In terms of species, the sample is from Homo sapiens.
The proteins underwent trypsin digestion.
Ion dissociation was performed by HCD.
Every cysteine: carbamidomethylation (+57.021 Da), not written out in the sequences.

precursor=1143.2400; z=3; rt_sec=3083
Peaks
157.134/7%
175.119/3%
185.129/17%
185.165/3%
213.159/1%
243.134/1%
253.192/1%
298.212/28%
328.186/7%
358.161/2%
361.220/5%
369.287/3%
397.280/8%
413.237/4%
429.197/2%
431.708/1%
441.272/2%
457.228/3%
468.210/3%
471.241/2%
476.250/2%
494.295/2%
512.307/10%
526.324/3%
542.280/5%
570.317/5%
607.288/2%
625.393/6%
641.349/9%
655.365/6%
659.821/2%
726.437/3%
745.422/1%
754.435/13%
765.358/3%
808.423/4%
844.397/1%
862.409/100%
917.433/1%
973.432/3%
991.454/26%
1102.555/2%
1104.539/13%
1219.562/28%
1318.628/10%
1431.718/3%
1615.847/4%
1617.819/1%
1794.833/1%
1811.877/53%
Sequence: IN[Deamidated]VYYNEATGGKYVPRAVLVDLEPGTMDSVR 85%
Elemental formula: C152H239N39O49S
Monoisotopic mass: 3426.7130 Da
Precursor mass error: -4.3 ppm
Explained intensity: 52%
Neutral mass: 3426.698 Da
Fragment matches: {"175.119": "y1", "185.165": "int. VL-CO", "213.159": "int. VL", "243.134": "int. LE", "328.186": "b3", "358.161": "int. DLE", "361.220": "y3", "431.708": "y8²⁺", "441.272": "int. LVDL", "457.228": "int. VDLE", "476.250": "y4", "607.288": "y5", "659.821": "y12²⁺", "765.358": "y7", "844.397": "y8-H2O", "862.409": "y8", "991.454": "y9", "1104.539": "y10", "1219.562": "y11", "1318.628": "y12", "1431.718": "y13"}